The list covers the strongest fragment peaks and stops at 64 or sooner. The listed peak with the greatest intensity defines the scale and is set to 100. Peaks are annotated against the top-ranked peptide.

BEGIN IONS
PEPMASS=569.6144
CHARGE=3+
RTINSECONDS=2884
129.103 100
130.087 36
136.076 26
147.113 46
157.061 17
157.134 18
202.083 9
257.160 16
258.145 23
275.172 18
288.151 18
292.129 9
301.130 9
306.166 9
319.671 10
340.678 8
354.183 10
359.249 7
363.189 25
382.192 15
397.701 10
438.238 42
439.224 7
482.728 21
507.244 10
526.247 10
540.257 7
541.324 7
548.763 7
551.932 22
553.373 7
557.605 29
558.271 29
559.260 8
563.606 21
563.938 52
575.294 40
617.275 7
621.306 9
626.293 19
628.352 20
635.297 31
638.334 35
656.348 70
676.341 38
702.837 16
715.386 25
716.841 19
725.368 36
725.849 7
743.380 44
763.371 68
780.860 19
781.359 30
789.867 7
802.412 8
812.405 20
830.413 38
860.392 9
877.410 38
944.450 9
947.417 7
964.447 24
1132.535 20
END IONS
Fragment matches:
y1 +K: 147.113
y2 +Q: 275.172
y3 +Y: 438.238
y4 +H: 575.294
y4^2+: 288.151
y5 +T: 676.341
y6 +S: 763.371
y6^2+: 382.192
y7 +N: 877.410
y8 +S: 964.447
y8^2+: 482.728
y9^2+ +S: 526.247
b8: 656.348
b9 +S: 743.380
b10 +S: 830.413
b11 +N: 944.450
b13 +ST: 1132.535
b14^2+ +H: 635.297
b16^2+ +YQ: 780.860
y1-H2O: 129.103
y1-NH3: 130.087
y2-H2O: 257.160
y2-NH3: 258.145
y4-NH3: 558.271
y7-NH3: 860.392
y8-NH3: 947.417
b8-H2O: 638.334
b8-H2O^2+: 319.671
b9-H2O: 725.368
b9-H2O^2+: 363.189
b10-H2O: 812.405
b12-H2O^2+: 507.244
b14-H2O^2+: 626.293
a2: 157.134
a8: 628.352
a9: 715.386
a10: 802.412
precursor-H2O^3+: 563.606
precursor-NH3^3+: 563.938
internal-SN: 202.083
internal-YQ: 292.129
internal-HY: 301.130
imm Y: 136.076
b16^2+ isotope: 781.359
Ranking:
  AIRGGGGSSSNSTHYQK: secure, 99%
PTMs: none
Chemical formula: C69H111N25O26
Theoretical neutral mass: 1705.8132 Da
Precursor mass error: +4.8 ppm
Explained intensity: 85%
Order taken from the database: A1-S8

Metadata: Species of origin: Homo sapiens. Sample conditions: material: glioblastoma cell line cells. Fragmented using HCD.